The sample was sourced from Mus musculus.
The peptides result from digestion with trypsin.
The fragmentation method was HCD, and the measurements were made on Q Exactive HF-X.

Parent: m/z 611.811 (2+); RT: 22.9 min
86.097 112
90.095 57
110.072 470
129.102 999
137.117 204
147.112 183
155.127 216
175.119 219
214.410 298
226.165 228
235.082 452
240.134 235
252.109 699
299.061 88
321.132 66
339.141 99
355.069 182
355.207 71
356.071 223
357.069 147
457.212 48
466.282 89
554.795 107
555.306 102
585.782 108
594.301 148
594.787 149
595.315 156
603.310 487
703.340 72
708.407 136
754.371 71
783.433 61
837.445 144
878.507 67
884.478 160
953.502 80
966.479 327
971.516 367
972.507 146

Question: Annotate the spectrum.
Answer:
155.13	y1
226.17	y2
355.21	y3
783.43	y7
884.48	y8
971.52	y9
554.80	y10++
252.11	b2
339.14	b3
137.12	y1-H2O
953.50	y9-H2O
235.08	b2-NH3
321.13	b3-H2O
110.07	imm. H

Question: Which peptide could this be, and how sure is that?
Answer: {"NHSTVTVEEAK(+8.01)": "99%"}

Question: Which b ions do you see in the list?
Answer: b2 and b3.